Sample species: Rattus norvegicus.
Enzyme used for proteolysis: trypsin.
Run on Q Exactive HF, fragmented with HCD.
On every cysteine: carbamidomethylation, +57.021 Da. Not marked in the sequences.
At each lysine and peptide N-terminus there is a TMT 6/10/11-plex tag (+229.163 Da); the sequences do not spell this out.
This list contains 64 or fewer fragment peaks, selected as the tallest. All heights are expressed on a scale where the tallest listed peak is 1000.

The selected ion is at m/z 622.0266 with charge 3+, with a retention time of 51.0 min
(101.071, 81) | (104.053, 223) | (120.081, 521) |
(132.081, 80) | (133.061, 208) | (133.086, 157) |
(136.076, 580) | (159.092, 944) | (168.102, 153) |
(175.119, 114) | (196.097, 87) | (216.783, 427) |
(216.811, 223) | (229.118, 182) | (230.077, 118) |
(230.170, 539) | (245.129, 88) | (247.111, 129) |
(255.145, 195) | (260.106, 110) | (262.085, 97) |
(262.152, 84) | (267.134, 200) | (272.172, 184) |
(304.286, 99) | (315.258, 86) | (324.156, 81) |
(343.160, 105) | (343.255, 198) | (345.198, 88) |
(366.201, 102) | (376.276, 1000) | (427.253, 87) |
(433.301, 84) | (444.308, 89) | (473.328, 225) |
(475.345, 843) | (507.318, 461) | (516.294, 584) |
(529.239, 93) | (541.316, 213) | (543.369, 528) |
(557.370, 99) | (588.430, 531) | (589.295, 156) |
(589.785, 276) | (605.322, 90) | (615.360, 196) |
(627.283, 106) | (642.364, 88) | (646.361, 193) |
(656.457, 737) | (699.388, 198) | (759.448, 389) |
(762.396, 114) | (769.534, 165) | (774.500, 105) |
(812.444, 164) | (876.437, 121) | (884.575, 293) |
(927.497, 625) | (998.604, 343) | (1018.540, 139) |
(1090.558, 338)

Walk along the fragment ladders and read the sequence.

Precursor at m/z 622.0266 and 3+, hence neutral mass 1863.058 Da.

We read the y series from the C-terminus, starting from water plus a proton (19.018):
y1 376.276: +357.258 = K(+229.16)
y2 475.345: +99.069 = V
y3 588.430: +113.085 = L/I
y4 774.500: +186.070 = W
Spacing between the final y ion and MH+: 1089.57 = an unassigned stretch

b series, read from the N-terminus, starting from a proton (1.007):
b1 345.198: +344.191 = D with the terminal +229.16
b3 541.316: +196.118 = a mass that would fit P + V
b4 642.364: +101.048 = T
b5 699.388: +57.024 = G
b7 927.497: +228.109 = a mass that would fit D + L/I, or E + V, or M + P
b8 1090.558: +163.061 = Y

That gives D<196.118>TG<228.109>YWLVK; these steps do not settle the rest. Mass does not tell L from I, so L stands for either.

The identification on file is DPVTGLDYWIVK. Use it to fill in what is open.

196.118 = PV (calculated 196.121)
228.109 = LD (calculated 228.111)
Whole peptide: calculated 1863.055 Da, measured 1863.058.

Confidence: 0.99
Fragment assignments:
imm Y 136.08
imm W 159.09
cleaved tag 230.17
b1 345.20
y1 376.28
y2 475.35
b3 541.32
y3 588.43
b4 642.36
b5 699.39
y4 774.50
b7 927.50
b8 1090.56